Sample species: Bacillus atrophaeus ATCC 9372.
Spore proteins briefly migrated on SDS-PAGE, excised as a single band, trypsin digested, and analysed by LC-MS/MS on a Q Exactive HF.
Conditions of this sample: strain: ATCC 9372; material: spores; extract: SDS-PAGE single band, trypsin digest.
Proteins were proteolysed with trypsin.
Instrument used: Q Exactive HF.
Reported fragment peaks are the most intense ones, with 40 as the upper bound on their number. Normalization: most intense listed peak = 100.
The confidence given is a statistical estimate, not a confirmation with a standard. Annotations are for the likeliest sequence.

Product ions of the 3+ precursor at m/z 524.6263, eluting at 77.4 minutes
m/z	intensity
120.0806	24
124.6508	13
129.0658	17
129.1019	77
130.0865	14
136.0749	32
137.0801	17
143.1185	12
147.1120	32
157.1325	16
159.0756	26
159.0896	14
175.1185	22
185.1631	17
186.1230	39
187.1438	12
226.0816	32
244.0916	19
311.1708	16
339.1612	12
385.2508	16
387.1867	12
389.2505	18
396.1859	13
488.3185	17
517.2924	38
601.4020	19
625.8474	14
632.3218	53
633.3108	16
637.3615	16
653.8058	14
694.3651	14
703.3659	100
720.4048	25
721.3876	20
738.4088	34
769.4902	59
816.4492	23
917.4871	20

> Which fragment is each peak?
147.1120: y1+ +K, 517.2924: y4+ +LQE, 632.3218: y5+ +D, 703.3659: y6+ +A, 816.4492: y7+ +I, 917.4871: y8+ +T, 244.0916: b2+ +EN, 129.1019: y1-H2O+, 130.0865: y1-NH3+, 387.1867: y3-NH3+, 226.0816: b2-H2O+, 339.1612: b3-H2O+, 396.1859: b4-H2O+, 637.3615: b6-H2O+, 738.4088: b7-H2O+, 186.1230: internal GK

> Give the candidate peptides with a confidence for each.
ENIGKLTIADLQEK
Estimated probability: 0.99

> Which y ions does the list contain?
y1, y4, y5, y6, y7 and y8.

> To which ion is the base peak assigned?
The ion at m/z 703.3659 is y6+, corresponding to the last 6 residues (ADLQEK), charge 1+.

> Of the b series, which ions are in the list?
b2.